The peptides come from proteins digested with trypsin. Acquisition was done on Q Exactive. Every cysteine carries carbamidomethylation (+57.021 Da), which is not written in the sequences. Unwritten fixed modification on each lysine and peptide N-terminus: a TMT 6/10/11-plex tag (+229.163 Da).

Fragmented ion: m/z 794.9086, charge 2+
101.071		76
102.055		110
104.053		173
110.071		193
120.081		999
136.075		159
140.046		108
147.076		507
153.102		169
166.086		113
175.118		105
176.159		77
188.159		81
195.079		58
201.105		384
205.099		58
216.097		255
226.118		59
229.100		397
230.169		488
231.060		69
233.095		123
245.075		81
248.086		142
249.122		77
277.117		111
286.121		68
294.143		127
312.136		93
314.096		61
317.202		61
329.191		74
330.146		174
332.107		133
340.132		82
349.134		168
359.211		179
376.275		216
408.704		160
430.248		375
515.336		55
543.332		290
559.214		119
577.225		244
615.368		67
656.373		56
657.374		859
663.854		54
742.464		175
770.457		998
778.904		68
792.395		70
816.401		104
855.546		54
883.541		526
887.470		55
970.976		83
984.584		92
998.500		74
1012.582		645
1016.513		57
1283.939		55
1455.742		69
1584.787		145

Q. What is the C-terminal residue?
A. D (aspartate).

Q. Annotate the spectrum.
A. 248.086 -> y2, 349.134 -> y3, 577.225 -> y5, 359.211 -> b1, 430.248 -> b2, 543.332 -> b3, 657.374 -> b4, 770.457 -> b5, 883.541 -> b6, 1012.582 -> b7, 231.060 -> y2-NH3, 332.107 -> y3-NH3, 559.214 -> y5-H2O, 515.336 -> a3, 742.464 -> a5, 855.546 -> a6, 984.584 -> a7, 201.105 -> int. PM-CO, 205.099 -> int. MT-CO, 216.097 -> int. TN, 229.100 -> int. PM, 233.095 -> int. MT, 312.136 -> int. PMT-H2O, 330.146 -> int. PMT, 102.055 -> immonium E, 104.053 -> immonium M, 230.169 -> tag ion

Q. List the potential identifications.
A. EAINLLEPMTND (very high)